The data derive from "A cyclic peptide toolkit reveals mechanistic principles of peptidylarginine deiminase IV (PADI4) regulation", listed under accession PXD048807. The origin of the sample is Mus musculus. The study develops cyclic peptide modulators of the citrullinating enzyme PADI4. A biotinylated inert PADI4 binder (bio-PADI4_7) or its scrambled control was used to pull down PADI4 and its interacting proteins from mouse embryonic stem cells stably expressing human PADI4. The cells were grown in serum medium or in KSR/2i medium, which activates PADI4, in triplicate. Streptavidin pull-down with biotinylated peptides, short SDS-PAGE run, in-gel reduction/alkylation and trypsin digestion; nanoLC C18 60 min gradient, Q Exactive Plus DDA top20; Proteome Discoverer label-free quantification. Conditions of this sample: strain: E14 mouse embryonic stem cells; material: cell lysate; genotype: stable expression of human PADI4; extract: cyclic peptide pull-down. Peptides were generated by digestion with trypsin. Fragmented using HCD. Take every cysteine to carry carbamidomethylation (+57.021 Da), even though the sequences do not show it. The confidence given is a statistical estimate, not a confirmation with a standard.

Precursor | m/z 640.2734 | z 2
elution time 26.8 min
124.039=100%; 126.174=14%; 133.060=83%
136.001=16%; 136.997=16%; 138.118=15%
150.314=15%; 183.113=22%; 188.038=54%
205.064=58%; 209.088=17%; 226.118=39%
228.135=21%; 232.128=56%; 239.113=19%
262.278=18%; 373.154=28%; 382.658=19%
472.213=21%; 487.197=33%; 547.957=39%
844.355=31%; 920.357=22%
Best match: GM[Oxidation]PQM[Oxidation]NTQQVN
Reliability: probable, 90%
Modifications: oxidation on M2 and oxidation on M5
Elemental formula: C49H82N16O20S2
Precursor error: -0.8 ppm
Explained intensity: 40%
Cleavages seen: 4 of 10
Source protein: Caprin-1 (Caprin1, Q60865)
Location: 697-707
Taxon: Mus musculus
Neutral mass: 1278.532 Da
Assignments:
y1: 133.06
b2: 205.06
y2: 232.13
internal PQM[Oxidation]N: 487.20
internal M[Oxidation]PQ: 373.15
b8: 920.36
internal NTQQ: 472.21